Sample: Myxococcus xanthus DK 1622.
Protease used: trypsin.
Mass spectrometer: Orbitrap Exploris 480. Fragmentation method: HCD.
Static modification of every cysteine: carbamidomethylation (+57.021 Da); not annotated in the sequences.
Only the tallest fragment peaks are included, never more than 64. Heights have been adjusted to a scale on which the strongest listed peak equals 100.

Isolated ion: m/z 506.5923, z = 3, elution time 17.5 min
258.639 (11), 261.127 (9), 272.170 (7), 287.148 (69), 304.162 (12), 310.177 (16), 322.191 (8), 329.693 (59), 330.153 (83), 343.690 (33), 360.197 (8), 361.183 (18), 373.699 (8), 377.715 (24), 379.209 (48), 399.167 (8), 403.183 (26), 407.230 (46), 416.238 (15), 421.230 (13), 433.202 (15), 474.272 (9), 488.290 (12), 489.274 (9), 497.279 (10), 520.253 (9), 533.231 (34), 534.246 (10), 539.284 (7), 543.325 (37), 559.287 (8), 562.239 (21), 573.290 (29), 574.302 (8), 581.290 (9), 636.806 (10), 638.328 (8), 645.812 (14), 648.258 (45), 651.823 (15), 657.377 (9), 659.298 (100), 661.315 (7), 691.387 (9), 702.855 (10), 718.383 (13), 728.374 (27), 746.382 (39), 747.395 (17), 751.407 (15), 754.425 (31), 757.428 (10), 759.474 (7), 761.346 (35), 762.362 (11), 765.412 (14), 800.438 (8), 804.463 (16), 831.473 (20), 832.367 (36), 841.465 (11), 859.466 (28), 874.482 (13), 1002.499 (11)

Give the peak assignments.
304.162 is y2 | 330.153 is y5(2+) | 373.699 is b6(2+) | 421.230 is b7-18(2+) | 433.202 is y3 | 562.239 is y4 | 638.328 is y10(2+) | 659.298 is y5 | 718.383 is a6 | 728.374 is b6-18 | 746.382 is b6 | 831.473 is a7 | 841.465 is b7-18 | 859.466 is b7

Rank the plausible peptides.
LERYPSLPEEER (prob. 99%)
Probably mixed in: HGAHLGIALDGDADR (3+), giving 361.183 is y3 | 403.183 is b4 | 533.231 is y5 | 573.290 is b6 | 648.258 is y6 | 761.346 is y7